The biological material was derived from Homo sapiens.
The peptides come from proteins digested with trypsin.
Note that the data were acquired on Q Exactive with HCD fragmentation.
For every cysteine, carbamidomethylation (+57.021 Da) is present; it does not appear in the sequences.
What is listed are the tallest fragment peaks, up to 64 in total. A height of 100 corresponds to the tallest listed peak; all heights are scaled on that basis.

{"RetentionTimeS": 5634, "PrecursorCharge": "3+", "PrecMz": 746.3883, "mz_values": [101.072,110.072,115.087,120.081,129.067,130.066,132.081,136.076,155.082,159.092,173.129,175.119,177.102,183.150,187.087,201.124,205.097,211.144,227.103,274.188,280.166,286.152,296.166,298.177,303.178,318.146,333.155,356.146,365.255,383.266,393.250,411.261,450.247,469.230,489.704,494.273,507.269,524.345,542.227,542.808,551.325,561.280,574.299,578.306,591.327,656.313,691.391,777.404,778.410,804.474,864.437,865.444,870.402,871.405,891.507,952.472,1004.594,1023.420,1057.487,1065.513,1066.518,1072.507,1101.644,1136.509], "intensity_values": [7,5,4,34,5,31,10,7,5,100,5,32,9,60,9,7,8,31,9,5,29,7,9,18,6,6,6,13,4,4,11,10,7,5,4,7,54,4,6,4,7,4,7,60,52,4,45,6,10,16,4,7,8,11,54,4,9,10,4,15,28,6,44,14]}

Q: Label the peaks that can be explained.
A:
| m/z | ion |
|---|---|
| 175.119 | y1 |
| 303.178 | y2 |
| 450.247 | y3 |
| 507.269 | y4 |
| 578.306 | y5 |
| 691.391 | y6 |
| 804.474 | y7 |
| 891.507 | y8 |
| 1004.594 | y9 |
| 1101.644 | y10 |
| 551.325 | y10++ |
| 1023.420 | b8 |
| 1136.509 | b9 |
| 286.152 | y2-NH3 |
| 561.280 | y5-NH3 |
| 542.808 | y10-NH3++ |
| 1072.507 | b9-CH4SO |
| 280.166 | int. PIS-H2O |
| 298.177 | int. PIS |
| 333.155 | int. QGF |
| 411.261 | int. LPIS |
| 524.345 | int. PISLI |
| 101.072 | imm. Q |
| 120.081 | imm. F |

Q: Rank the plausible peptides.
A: GK(+114.04)M(+15.99)DEQGFLPISLIAGFQR (prob. 0.99)